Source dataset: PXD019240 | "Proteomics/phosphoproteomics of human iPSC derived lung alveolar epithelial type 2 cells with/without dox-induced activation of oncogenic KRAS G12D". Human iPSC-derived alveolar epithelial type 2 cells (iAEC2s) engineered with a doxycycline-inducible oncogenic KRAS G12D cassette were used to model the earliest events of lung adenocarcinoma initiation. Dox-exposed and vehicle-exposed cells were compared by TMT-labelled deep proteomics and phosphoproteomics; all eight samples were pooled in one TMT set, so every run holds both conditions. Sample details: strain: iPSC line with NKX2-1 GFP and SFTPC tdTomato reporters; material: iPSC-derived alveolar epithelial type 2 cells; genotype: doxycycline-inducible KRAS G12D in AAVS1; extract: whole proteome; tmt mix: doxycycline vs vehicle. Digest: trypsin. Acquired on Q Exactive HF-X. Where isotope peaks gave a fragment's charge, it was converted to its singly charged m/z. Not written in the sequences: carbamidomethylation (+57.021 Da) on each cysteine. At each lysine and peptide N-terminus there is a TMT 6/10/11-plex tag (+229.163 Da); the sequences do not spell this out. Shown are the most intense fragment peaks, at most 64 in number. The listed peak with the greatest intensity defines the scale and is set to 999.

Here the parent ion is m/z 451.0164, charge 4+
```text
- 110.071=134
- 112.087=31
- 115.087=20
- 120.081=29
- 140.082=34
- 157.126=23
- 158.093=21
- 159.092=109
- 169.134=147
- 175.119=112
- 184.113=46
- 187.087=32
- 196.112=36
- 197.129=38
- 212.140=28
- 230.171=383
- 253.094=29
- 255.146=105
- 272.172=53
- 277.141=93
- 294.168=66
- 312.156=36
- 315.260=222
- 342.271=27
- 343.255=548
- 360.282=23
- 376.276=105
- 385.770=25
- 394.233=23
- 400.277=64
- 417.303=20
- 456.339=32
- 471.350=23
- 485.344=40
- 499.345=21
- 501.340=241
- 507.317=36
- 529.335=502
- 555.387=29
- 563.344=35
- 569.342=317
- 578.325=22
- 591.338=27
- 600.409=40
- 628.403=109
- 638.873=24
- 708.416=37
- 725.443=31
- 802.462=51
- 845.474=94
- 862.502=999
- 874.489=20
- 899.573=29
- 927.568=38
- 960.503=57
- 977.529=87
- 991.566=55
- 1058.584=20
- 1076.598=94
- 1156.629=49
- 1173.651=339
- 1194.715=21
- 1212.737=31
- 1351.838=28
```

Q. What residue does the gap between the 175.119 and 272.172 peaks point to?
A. The observed gap, 97.053, agrees with the residue mass of proline (P), 97.053.

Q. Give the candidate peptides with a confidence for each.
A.
#1 IWVPVDHRPSLPR, 99%

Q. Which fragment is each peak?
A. imm H = 110.071, imm R-NH3 = 112.087, y(1)-NH3 = 158.093, imm W = 159.092, int(VP-CO) = 169.134, y(1) = 175.119, int(VP) = 197.129, intact tag = 230.171, int(DH) = 253.094, y(2)-NH3 = 255.146, y(2) = 272.172, y(10)++++ = 294.168, int(PVD) = 312.156, a(1) = 315.260, b(1) = 343.255, a(2) = 501.340, b(2) = 529.335, y(5) = 569.342, y(10)-H2O++ = 578.325, a(3) = 600.409, b(3) = 628.403, y(6)-NH3 = 708.416, y(7)-NH3 = 845.474, y(7) = 862.502, y(8)-NH3 = 960.503, y(8) = 977.529, y(10)-NH3 = 1156.629, y(10) = 1173.651